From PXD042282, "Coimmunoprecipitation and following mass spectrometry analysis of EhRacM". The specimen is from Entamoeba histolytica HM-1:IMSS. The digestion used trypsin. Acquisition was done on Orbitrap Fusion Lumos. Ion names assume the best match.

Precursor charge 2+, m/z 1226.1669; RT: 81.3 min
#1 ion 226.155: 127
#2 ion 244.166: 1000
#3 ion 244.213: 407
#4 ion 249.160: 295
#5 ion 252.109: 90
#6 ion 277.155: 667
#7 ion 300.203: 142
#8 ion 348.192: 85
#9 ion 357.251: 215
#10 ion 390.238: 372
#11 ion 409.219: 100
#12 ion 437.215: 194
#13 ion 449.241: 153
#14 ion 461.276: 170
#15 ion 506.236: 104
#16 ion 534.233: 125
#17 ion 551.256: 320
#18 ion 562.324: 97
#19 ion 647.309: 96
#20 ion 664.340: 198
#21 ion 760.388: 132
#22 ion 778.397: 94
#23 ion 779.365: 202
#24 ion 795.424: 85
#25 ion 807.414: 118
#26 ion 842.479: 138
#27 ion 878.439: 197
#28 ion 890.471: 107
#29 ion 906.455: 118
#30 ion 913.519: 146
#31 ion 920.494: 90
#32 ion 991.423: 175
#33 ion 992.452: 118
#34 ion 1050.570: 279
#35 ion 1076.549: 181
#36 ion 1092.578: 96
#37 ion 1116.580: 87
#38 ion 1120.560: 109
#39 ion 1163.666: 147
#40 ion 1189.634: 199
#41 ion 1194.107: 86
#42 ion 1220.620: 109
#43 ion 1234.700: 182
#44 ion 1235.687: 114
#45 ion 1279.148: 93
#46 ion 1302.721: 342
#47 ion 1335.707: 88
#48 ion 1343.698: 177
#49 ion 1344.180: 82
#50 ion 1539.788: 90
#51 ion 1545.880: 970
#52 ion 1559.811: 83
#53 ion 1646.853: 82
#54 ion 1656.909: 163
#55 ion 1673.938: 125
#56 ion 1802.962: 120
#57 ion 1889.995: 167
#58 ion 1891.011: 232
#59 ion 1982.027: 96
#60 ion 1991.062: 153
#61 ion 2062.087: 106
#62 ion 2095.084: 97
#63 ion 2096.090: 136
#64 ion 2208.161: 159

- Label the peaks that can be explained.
  244.166 y2 +PK, 357.251 y3 +L, 842.479 y7, 913.519 y8 +A, 1050.570 y9 +H, 1163.666 y10 +L, 1234.700 y11 +A, 1545.880 y14 +PLT, 1673.938 y15 +Q, 1802.962 y16 +E, 1889.995 y17 +S, 1991.062 y18 +T, 2062.087 y19 +A, 277.155 b2 +YL, 390.238 b3 +I, 461.276 b4 +A, 562.324 b5 +T, 778.397 b7 +SE, 906.455 b8 +Q, 1116.580 b10 +PL, 1982.027 b18, 2095.084 b19 +I, 2208.161 b20 +L, 226.155 y2-H2O, 1656.909 y15-NH3, 760.388 b7-H2O, 249.160 a2, 1891.011 y17 13C, 2096.090 b19 13C

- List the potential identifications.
    YLIATSEQPLTALHAGEWILPK | almost certain, 99%